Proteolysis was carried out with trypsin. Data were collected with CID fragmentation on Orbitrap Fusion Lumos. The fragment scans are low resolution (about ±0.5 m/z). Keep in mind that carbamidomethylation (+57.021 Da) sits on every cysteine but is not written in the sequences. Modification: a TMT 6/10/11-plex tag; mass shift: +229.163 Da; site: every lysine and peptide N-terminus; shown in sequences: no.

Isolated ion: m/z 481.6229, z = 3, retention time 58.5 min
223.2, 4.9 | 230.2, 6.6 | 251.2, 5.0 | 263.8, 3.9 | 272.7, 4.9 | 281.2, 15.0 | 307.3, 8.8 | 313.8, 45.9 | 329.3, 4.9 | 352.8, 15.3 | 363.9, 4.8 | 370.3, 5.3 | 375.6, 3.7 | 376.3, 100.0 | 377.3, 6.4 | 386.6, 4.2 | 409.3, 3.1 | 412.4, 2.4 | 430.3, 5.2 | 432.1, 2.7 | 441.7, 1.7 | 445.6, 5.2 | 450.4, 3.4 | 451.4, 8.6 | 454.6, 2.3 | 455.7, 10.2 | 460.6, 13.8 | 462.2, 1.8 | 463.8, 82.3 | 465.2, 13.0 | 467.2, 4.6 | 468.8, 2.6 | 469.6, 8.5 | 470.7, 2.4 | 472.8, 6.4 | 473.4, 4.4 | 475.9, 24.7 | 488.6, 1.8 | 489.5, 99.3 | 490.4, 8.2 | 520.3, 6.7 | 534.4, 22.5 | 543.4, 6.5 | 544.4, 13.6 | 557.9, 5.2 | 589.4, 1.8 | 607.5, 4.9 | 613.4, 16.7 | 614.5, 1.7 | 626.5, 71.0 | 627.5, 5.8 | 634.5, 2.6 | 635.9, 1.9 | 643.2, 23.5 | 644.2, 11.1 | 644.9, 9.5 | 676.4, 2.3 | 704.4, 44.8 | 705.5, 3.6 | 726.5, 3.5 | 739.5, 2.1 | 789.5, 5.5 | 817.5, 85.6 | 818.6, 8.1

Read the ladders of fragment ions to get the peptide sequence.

The precursor ion (m/z 481.6229, charge 3+) has a neutral mass of 1441.847 Da.

y ions read from the C-terminal end; the starting point is water plus a proton (19.018):
y1 376.3: +357.3 = K(+229.16)
y2 489.5: +113.2 = L/I
y3 626.5: +137.0 = H
y4 739.5: +113.0 = L/I
Intact peptide (MH+) less the final y ion: 703.4 = a gap, not read here

Take a proton (1.007) as the start and read the b series from the N-terminus:
b1 329.3: +328.3 = V with the terminal +229.16
b2 430.3: +101.0 = T
b3 544.4: +114.1 = N
b4 704.4: +160.0 = C(+57.02)
b5 817.5: +113.1 = L/I
Mass difference, last b ion to MH+ minus H2O: 607.3 = a gap, not read here

Matched peptide: VTNCLHIK. Calculated mass: 1441.848 Da. These steps cannot tell L from I.

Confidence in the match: high, 99%
Fragment ions: {"y1": 376.3, "y2": 489.5, "b5": 817.5, "y3": 626.5, "y3++": 313.8, "b4": 704.4, "p-H2O+++": 475.9, "b7++": 534.4, "b4++": 352.8, "b3": 544.4, "y2 isotope": 490.4, "b5 isotope": 818.6, "y1 isotope": 377.3, "y3 isotope": 627.5, "y4++": 370.3, "y7++": 557.9, "b2": 430.3, "b1": 329.3, "b4 isotope": 705.5, "y5++": 450.4, "b5++": 409.3, "y4": 739.5}